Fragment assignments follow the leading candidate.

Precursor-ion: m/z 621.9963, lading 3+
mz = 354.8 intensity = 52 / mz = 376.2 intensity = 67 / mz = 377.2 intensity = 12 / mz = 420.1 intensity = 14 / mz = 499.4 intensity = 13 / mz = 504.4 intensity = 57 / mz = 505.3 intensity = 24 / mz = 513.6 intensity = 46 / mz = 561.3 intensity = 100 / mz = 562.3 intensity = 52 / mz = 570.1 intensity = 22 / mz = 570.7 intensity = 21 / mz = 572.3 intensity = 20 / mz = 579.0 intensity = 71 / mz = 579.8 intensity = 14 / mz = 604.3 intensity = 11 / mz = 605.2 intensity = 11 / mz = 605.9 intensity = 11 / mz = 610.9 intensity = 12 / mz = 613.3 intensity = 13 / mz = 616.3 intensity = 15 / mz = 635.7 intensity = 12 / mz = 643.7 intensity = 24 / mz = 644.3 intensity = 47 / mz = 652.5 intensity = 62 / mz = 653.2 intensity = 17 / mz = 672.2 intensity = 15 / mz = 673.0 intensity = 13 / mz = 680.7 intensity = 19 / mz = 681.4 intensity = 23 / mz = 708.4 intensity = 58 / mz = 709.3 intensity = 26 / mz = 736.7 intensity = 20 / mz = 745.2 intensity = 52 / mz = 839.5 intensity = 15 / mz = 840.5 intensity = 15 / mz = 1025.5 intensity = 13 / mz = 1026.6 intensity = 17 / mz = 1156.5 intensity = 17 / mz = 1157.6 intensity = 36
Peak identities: 561.3 y3 | 579.0 b10++ | 376.2 y1 | 652.5 b11++ | 708.4 y4 | 504.4 y2 | 354.8 y4++ | 745.2 b13++ | 513.6 b9++ | 709.3 y4 iso1 | 505.3 y2 iso1 | 680.7 b12++ | 1156.5 b10 | 839.5 y5 | 616.3 parent-H2O+++ | 1025.5 b9 | 377.2 y1 iso1
Peptide call: AITHLNNNFMFGQK(tmt)
Confidence: highly likely, 90%
Chemical formula: C81[13C]4H131N22[15N]O22S | Precursor error: +0.3 ppm | Cleavages seen: 5 of 13 | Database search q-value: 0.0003 | Protein's organism: Homo sapiens | Neutral mass: 1862.967 Da

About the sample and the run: The specimen is from Homo sapiens. Digestion: trypsin. Fragmentation by CID; spectra measured on Orbitrap Fusion Lumos. Fragment m/z values are accurate only to about 0.5.